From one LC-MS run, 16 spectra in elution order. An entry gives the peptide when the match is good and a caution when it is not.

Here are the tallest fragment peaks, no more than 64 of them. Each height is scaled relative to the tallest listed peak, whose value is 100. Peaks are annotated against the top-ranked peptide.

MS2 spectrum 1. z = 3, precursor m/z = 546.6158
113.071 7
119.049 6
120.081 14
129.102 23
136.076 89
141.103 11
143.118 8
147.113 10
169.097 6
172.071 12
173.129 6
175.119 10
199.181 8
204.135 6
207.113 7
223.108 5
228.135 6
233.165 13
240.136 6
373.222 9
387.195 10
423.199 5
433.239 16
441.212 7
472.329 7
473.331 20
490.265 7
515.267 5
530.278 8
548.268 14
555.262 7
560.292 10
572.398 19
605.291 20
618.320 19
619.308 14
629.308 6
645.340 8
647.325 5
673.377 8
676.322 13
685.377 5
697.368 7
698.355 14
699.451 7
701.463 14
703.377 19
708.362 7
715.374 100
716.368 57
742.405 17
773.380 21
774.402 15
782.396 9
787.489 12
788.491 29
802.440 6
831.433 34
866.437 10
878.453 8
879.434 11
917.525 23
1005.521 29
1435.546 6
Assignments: y1 = 147.113 | y4 = 433.239 | y6 = 618.320 | y7 = 715.374 | y8 = 878.453 | b4 = 560.292 | b5 = 673.377 | y1-H2O = 129.102 | y7-H2O = 697.368 | y7-NH3 = 698.355 | b6-H2O = 742.405 | internal-PANGT = 441.212 | Imm-Y = 136.076
Candidate peptides:
1) (cam)-M(ox)KLNISYPANGTQK - outside chance, 35%
2) M(ox)K(cam)LNISYPANGTQK - outside chance, 35%
3) none of these - outside chance, 30%
Same sequence; the site is what is uncertain.

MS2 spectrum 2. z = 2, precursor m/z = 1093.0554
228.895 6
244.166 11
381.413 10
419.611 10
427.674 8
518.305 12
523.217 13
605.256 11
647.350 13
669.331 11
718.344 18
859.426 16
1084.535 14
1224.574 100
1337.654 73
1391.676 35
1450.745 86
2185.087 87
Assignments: y4 = 518.305 | y5 = 647.350 | y7 = 859.426 | y10 = 1224.574 | y11 = 1337.654 | y11^2 = 669.331 | y12 = 1450.745 | b5 = 523.217 | b6-NH3 = 605.256 | b7-NH3 = 718.344 | p-NH3^2 = 1084.535
Candidate peptides:
1) TSGNYVIIIGH(cam)NPDENKTR - uncertain, 40%
2) none of these - uncertain, 60%

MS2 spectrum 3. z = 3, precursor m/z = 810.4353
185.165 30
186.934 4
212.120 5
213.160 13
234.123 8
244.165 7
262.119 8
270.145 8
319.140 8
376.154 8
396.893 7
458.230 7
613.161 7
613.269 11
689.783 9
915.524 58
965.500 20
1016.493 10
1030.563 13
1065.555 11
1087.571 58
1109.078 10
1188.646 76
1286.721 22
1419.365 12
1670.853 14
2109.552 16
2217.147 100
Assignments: y8 = 915.524 | y9 = 1030.563 | y10 = 1087.571 | y12 = 1286.721 | y17^2 = 965.500 | y19^2 = 1065.555 | y20 = 2217.147 | y20^2 = 1109.078 | b2 = 213.160 | a2 = 185.165
Candidate peptides:
1) IVSSIEQKEEAKGN(deam)ESQVALIR - probable, 90%
Modified residues: deamidation on N14

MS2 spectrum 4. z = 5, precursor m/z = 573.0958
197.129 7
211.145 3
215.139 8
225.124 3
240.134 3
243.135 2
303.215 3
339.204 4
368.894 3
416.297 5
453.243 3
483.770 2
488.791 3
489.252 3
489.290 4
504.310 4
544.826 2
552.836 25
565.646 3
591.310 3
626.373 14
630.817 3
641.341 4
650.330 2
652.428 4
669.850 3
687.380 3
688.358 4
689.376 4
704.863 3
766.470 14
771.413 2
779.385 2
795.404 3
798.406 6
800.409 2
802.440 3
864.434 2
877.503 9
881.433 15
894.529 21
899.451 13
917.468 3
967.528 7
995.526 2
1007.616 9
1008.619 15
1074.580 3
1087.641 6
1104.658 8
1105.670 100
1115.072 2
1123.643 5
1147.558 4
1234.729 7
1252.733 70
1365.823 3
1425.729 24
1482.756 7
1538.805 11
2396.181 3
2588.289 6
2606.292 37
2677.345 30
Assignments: y12^2 = 641.341 | y13^2 = 669.850 | y14 = 1425.729 | y15 = 1538.805 | y23 = 2606.292 | y24 = 2677.345 | y14-NH3^2 = 704.863 | y23-H2O = 2588.289 | internal-AAP = 240.134
Candidate peptides:
1) LAAPSH(cam)WM(ox)LDKLSGTYAPRPSAGPHK - outside chance, 15%
2) LAAPSHWM(ox)LD(cam)KLSGTYAPRPSAGPHK - outside chance, 10%
3) LAAPSHWM(ox)LDKLSGTYAPRPSAGPH(cam)K - outside chance, 5%
4) LAAPSHWM(ox)LDK(cam)LSGTYAPRPSAGPHK - outside chance, 5%
5) none of these - favoured, 65%
Same sequence; the site is what is uncertain.

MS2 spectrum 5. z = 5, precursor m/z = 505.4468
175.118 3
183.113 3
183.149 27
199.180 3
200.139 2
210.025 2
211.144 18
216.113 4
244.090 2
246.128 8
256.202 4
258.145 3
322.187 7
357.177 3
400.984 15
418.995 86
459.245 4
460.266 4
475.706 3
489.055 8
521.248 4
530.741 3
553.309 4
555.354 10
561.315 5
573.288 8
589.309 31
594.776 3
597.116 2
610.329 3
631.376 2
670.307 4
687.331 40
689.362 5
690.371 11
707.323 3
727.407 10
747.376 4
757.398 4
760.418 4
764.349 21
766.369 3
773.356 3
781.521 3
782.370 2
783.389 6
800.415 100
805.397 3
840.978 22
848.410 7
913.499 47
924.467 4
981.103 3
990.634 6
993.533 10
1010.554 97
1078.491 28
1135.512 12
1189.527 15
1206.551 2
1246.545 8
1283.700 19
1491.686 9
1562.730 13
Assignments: y4 = 553.309 | y5 = 690.371 | y6 = 805.397 | y9 = 1078.491 | y10 = 1206.551 | y12 = 1491.686 | y13 = 1562.730 | b4 = 460.266 | b5 = 589.309 | b7 = 848.410 | y9-H2O^2 = 530.741 | y10-NH3 = 1189.527 | y10-H2O^2 = 594.776 | y13-NH3^2 = 773.356 | a5 = 561.315
Candidate peptides:
1) GRVFEVC(cam)LAD(cam)LQGSEDHSYRK - uncertain, 55%
2) GRVFEVC(cam)LADLQGSE(cam)DHSYRK - outside chance, 15%
3) none of these - outside chance, 30%
Same sequence; the site is what is uncertain.

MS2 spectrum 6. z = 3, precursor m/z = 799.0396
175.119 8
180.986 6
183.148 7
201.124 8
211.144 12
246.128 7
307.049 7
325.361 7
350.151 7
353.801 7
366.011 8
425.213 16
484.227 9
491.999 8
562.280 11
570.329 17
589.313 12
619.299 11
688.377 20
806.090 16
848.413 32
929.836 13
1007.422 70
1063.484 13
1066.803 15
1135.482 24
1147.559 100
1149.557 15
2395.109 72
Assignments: y1 = 175.119 | y3 = 425.213 | y4 = 619.299 | y8 = 1007.422 | y9 = 1135.482 | b5 = 589.313 | b6 = 688.377 | b7 = 848.413 | b10 = 1147.559 | p = 2395.109
Candidate peptides:
1) GRVFEVC(cam)LADLQGSEDH(cam)SYR - outside chance, 20%
2) GRVFEVC(cam)LADLQGSED(cam)HSYR - outside chance, 10%
3) GRVFEVC(cam)LADLQGSE(cam)DHSYR - outside chance, 5%
4) none of these - favoured, 65%
Same sequence; the site is what is uncertain.

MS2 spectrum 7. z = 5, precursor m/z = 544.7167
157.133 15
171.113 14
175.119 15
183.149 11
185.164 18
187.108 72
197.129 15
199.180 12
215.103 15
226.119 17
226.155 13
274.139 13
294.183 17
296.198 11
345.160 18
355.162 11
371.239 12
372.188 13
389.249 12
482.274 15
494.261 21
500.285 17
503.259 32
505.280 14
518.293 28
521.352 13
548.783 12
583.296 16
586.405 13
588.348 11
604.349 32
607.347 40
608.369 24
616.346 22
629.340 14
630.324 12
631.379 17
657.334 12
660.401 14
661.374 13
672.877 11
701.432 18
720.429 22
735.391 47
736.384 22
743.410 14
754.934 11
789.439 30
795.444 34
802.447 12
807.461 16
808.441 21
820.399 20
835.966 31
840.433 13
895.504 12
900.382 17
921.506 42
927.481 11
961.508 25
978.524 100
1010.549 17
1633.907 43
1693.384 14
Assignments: y3 = 389.249 | y4 = 518.293 | y5 = 631.379 | y14^2 = 835.966 | b2 = 215.103 | b16^2 = 895.504 | y3-H2O = 371.239 | y4-H2O = 500.285 | a2 = 187.108 | a3 = 274.139
Candidate peptides:
1) DVSPKPVVVKYGLNH(cam)VVSLIENKK - outside chance, 20%
2) DVSPK(cam)PVVVKYGLNHVVSLIENKK - outside chance, 5%
3) DVSPKPVVVK(cam)YGLNHVVSLIENKK - outside chance, 5%
4) none of these - favoured, 70%
Same sequence; the site is what is uncertain.

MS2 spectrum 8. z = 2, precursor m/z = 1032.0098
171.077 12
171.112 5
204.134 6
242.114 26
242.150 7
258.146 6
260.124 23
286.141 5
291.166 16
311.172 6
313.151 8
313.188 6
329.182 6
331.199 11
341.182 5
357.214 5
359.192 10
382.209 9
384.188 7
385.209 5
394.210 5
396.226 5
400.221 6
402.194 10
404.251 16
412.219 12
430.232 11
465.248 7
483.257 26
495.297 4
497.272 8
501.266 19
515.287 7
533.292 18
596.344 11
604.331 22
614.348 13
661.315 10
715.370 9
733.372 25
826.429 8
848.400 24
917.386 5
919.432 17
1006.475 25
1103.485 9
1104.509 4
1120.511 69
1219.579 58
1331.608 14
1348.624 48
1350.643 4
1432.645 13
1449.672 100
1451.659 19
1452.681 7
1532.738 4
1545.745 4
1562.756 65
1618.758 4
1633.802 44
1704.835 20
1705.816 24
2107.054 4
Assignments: -
Candidate peptides: not identified

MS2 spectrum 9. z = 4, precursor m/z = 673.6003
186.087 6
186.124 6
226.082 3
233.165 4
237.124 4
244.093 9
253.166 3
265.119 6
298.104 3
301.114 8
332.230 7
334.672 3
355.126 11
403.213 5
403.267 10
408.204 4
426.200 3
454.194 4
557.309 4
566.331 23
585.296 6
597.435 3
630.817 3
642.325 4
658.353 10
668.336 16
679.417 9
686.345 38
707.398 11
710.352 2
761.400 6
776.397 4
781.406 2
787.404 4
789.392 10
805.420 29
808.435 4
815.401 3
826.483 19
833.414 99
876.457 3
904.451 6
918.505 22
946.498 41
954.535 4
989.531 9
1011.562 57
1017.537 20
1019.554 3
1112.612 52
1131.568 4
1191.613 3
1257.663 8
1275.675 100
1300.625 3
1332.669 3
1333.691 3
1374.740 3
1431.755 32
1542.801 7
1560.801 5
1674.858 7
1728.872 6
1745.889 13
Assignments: y3 = 332.230 | y4 = 403.267 | y5 = 566.331 | y6 = 679.417 | y7 = 826.483 | y8 = 954.535 | y9 = 1011.562 | y10 = 1112.612 | y11 = 1275.675 | y12 = 1374.740 | y13 = 1431.755 | y14 = 1560.801 | y15 = 1674.858 | y16 = 1745.889 | b4 = 585.296 | b5 = 686.345 | b6 = 833.414 | b7 = 946.498 | b8 = 1017.537 | b9 = 1131.568 | b10^2 = 630.817 | y11-H2O = 1257.663 | y14-H2O = 1542.801 | y16-NH3 = 1728.872 | b2-NH3 = 253.166 | b5-H2O = 668.336 | b5-H2O^2 = 334.672 | b6-H2O = 815.401 | b6-H2O^2 = 408.204 | b11-NH3 = 1300.625 | a5 = 658.353 | a6 = 805.420 | a7 = 918.505 | internal-AN = 186.087 | internal-GK = 186.124 | internal-NE-H2O = 226.082 | internal-YT-CO = 237.124 | internal-NE = 244.093 | internal-YT = 265.119 | internal-NEG = 301.114
Candidate peptides:
1) LRE(cam)ETFIANEGVYTGQFIYAGKK - outside chance, 25%
2) LREE(cam)TFIANEGVYTGQFIYAGKK - outside chance, 25%
3) (cam)-LREETFIANEGVYTGQFIYAGKK - outside chance, 25%
4) none of these - outside chance, 25%
Same sequence; the site is what is uncertain.

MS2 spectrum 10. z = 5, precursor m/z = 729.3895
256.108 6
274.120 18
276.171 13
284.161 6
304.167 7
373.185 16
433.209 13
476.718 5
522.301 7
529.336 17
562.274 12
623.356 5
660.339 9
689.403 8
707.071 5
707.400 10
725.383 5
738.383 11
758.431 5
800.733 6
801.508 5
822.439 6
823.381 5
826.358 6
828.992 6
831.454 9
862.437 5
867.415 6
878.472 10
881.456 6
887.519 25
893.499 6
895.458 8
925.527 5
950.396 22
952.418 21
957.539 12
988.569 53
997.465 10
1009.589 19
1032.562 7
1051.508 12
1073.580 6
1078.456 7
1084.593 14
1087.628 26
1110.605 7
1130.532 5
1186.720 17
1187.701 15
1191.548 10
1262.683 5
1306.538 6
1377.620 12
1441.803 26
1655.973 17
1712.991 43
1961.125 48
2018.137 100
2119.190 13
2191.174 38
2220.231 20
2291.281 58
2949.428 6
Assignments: y15 = 1712.991 | y16^2 = 925.527 | y18 = 2018.137 | y18^2 = 1009.589 | y19 = 2119.190 | y19^3 = 707.071 | y20 = 2220.231 | y20^2 = 1110.605 | y21 = 2291.281 | b9 = 952.418 | b9^2 = 476.718 | b10 = 1051.508 | y10-NH3 = 1087.628 | y19^3 M+1 = 707.400
Candidate peptides:
1) GTLEGHNGWVTSLATTPAHPD(cam)LLLSGSRDKTLIK - outside chance, 10%
2) GTLEGHNGWVTSLATTPAH(cam)PDLLLSGSRDKTLIK - outside chance, 10%
3) GTLEGHNGWVTSLATTPAHPDLLLSGSRD(cam)KTLIK - outside chance, 10%
4) none of these - favoured, 70%
Same sequence; the site is what is uncertain.

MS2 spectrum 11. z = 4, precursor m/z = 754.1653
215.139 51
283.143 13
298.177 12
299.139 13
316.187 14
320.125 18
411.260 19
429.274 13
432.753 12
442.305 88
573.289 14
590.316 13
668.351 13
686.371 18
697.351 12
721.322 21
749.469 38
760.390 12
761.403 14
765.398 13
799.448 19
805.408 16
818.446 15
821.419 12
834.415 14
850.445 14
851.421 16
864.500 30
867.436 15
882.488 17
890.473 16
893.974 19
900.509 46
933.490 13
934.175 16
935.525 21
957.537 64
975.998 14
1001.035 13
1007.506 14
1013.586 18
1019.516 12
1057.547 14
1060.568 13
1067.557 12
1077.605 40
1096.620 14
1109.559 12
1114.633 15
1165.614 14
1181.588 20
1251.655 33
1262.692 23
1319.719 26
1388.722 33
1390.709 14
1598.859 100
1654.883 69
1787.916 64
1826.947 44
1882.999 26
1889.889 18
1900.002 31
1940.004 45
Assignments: -
Candidate peptides: unknown

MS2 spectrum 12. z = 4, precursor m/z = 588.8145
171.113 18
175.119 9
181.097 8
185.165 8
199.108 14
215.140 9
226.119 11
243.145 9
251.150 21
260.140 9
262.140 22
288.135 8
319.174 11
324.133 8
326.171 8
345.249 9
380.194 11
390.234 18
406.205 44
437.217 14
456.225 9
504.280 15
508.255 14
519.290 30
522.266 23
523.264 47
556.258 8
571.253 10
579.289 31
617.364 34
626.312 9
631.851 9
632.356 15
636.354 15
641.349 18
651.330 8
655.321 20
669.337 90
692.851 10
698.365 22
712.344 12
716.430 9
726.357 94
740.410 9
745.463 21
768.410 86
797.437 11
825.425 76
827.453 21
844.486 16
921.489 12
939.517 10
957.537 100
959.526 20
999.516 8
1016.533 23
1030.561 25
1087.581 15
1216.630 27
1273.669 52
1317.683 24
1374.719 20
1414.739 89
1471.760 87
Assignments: y2 = 262.140 | y3 = 390.234 | y4 = 504.280 | y5 = 617.364 | y6 = 716.430 | y7 = 844.486 | y8 = 959.526 | y9 = 1030.561 | y10 = 1216.630 | y11 = 1317.683 | y12 = 1414.739 | b2 = 251.150 | b3 = 437.217 | b4 = 508.255 | b5 = 579.289 | b6 = 726.357 | b7 = 825.425 | b19^3 = 740.410 | y7-NH3 = 827.453 | a6 = 698.365 | a7 = 797.437 | internal-PTWA = 456.225 | internal-PTWAD = 571.253
Candidate peptides:
1) IHE(cam)AAFVLPTWADQVLNKKD - uncertain, 55%
2) (cam)-IHEAAFVLPTWADQVLNKKD - outside chance, 10%
3) none of these - outside chance, 35%
Same sequence; the site is what is uncertain.

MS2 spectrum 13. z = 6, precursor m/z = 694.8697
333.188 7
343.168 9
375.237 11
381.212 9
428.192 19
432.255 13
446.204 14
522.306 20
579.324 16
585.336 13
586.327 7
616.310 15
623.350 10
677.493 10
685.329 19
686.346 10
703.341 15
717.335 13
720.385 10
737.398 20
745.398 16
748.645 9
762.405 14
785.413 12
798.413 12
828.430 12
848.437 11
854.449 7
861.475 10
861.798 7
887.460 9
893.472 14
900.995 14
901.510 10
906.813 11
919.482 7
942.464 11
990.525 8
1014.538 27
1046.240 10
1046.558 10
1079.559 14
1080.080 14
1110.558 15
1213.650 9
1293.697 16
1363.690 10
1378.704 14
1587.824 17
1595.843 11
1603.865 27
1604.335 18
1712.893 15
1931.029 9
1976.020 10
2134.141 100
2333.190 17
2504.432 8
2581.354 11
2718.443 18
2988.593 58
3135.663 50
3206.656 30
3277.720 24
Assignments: y3 = 381.212 | y6 = 745.398 | y17^2 = 990.525 | y19 = 2134.141 | y23 = 2581.354 | y24 = 2718.443 | y24^3 = 906.813 | y27 = 2988.593 | y28 = 3135.663 | y29 = 3206.656 | y29^2 = 1603.865 | y30 = 3277.720 | b5 = 616.310 | b6 = 703.341 | b8 = 887.460 | b6-H2O = 685.329 | b7-H2O = 798.413 | internal-SPNF = 446.204
Candidate peptides:
1) (cam)-ISPNFSIAAAFGNVHGVYKPGNVQLRPEILGDHQVYAK - outside chance, 35%
2) none of these - favoured, 65%

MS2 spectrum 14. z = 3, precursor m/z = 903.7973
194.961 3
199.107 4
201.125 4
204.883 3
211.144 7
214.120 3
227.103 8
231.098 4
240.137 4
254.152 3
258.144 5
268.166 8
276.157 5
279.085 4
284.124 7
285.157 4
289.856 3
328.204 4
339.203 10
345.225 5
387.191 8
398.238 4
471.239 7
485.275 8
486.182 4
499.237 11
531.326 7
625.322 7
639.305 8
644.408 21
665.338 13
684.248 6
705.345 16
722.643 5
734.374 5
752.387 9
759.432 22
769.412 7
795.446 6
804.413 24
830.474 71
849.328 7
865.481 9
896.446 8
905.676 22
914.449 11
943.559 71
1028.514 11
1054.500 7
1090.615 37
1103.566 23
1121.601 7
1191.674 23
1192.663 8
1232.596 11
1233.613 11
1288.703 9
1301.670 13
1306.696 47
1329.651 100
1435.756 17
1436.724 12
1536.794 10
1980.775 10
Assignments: y2 = 276.157 | y6 = 705.345 | y7 = 804.413 | y10 = 1103.566 | y11 = 1232.596 | y12 = 1329.651 | y12^2 = 665.338 | y17^2 = 914.449 | b5 = 485.275 | b8 = 769.412 | y2-H2O = 258.144 | y3-H2O = 387.191 | y9-H2O = 1028.514 | b3-H2O = 254.152 | b7-NH3 = 639.305 | b8-NH3 = 752.387 | b9-NH3 = 865.481 | internal-PLG = 268.166 | internal-PEG = 284.124 | internal-GNI = 285.157 | internal-PLGA = 339.203 | internal-PLGAC(cam) = 499.237 | internal-PEGT(fo)IV = 625.322
Candidate peptides:
1) ASLNVGNILPLGAC(cam)PEGT(fo)IVSNVEEK - uncertain, 40%
2) none of these - uncertain, 60%

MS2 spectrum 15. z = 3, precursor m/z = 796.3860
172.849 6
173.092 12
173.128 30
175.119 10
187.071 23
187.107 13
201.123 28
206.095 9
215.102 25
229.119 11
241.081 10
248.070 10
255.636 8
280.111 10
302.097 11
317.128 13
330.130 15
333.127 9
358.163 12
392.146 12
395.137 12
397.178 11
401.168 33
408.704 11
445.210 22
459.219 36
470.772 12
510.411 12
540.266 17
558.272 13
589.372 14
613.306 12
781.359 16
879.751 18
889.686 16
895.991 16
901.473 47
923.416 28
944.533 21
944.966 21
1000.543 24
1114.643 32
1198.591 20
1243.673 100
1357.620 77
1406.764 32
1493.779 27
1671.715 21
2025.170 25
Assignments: y8 = 944.533 | y10 = 1114.643 | y11 = 1243.673 | y12 = 1406.764 | y13 = 1493.779 | b2 = 187.071 | b4 = 401.168 | internal-DVD = 330.130 | internal-SC(cam)F = 395.137
Candidate peptides:
1) ADVDVSC(cam)FSYEGID(cam)AIKEALK - outside chance, 15%
2) ADVDVSC(cam)FSYEGIDAIKE(cam)ALK - outside chance, 10%
3) ADVDVSC(cam)FSYEGIDAIK(cam)EALK - outside chance, 5%
4) ADVDVSC(cam)FSYEGIDAIKEALK(cam) - outside chance, 5%
5) none of these - favoured, 65%
Same sequence; the site is what is uncertain.

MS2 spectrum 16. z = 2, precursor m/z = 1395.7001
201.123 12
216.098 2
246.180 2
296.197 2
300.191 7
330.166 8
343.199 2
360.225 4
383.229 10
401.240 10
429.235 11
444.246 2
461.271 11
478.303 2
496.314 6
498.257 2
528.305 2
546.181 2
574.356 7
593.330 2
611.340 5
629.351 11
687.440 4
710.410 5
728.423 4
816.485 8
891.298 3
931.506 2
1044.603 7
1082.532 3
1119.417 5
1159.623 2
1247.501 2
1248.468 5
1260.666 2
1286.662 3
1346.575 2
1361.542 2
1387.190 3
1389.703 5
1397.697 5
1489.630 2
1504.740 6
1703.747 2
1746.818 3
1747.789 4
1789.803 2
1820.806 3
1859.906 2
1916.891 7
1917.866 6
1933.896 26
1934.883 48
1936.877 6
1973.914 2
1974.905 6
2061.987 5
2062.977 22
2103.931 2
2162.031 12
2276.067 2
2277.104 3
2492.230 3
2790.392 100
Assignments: y2 = 246.180 | y3 = 360.225 | y4 = 461.271 | y5 = 574.356 | y6 = 687.440 | y7 = 816.485 | y8 = 931.506 | y9 = 1044.603 | y10 = 1159.623 | y11 = 1260.666 | y12 = 1389.703 | y13 = 1504.740 | y16 = 1934.883 | y17 = 2062.977 | y18 = 2162.031 | y19 = 2277.104 | b2 = 201.123 | b3 = 300.191 | b4 = 401.240 | b6 = 629.351 | b7 = 728.423 | b11 = 1286.662 | b15 = 1746.818 | b16 = 1859.906 | b17 = 1974.905 | b18 = 2103.931 | y3-NH3 = 343.199 | y4-NH3 = 444.246 | y15-NH3 = 1820.806 | y16-H2O = 1916.891 | y16-NH3 = 1917.866 | b4-H2O = 383.229 | b5-H2O = 496.314 | b6-H2O = 611.340 | b7-H2O = 710.410 | p-NH3^2 = 1387.190 | p = 2790.392 | internal-TN = 216.098 | internal-TLD = 330.166 | internal-VTLD = 429.235 | internal-PW(diox)DD = 546.181
Candidate peptides:
1) SIVTLDVKPW(diox)DDETDLDELLTNVK - probable, 85%
2) none of these - outside chance, 15%
Modified residues: dioxidation on W10

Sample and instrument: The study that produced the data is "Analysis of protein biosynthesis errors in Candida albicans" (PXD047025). The sample was obtained from Candida albicans. The study develops mass spectrometry and bioinformatics pipelines to detect low-level amino acid misincorporation across the Candida albicans proteome. It compares a wild-type strain with an engineered strain that misincorporates leucine at high levels at CUG codons. Each lysate was split into 8 gel fractions, and the fractions were reinjected using exclusion lists. The sample: strain: T0; genotype: wild type; material: cells; medium: YPD; time: exponential phase (OD 1.0-1.5). Protein digestion was performed with trypsin. Instrument: Q Exactive.